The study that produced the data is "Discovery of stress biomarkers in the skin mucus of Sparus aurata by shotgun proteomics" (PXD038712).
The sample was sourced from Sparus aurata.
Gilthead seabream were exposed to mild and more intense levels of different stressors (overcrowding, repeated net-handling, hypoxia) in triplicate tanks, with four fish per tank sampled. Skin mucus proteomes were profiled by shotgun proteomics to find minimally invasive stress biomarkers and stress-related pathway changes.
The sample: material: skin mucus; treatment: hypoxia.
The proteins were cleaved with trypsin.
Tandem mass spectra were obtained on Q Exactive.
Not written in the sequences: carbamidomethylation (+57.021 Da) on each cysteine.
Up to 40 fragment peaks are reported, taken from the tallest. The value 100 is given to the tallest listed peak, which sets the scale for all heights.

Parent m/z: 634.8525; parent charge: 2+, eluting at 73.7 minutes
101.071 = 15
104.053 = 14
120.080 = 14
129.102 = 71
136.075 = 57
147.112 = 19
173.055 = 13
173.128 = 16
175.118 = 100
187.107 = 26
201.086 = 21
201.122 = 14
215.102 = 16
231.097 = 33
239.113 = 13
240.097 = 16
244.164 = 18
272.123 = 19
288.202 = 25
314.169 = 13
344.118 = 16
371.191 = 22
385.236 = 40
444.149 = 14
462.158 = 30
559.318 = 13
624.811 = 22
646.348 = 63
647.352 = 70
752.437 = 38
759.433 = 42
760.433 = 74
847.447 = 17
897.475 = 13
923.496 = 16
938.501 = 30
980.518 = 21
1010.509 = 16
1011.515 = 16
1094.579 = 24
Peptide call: [+42.0106]-ASLGEPVRLER
Chance of being right: 99%
Not ruled out: none
PTMs: acetylation on the N-terminus | Formula: C54H93N17O18 | Monoisotopic mass: 1267.6884 Da | Explained intensity: 26% | Bond coverage: 5 of 10 | Protein: Protein lin-7 homolog (lin7c, A0A671TR86) | Protein positions: 2-12 | Species: Sparus aurata | Observed mass: 1267.690 Da | Order taken from the database: A1-S2, P6-E10
Annotated peaks:
m/z 175.118: y(1)
m/z 385.236: y(6)²⁺
m/z 752.437: y(6)-NH3
m/z 938.501: y(8)-NH3
m/z 1094.579: b(10)
m/z 371.191: b(4)
m/z 201.086: b(2)
m/z 314.169: b(3)
Probable co-eluting peptide: DGNGYISAAELR (2+, m/z 633.31): b(2) 173.055, y(2) 288.202, b(4) 344.118, y(5) 559.318, y(6) 646.348, y(7) 759.433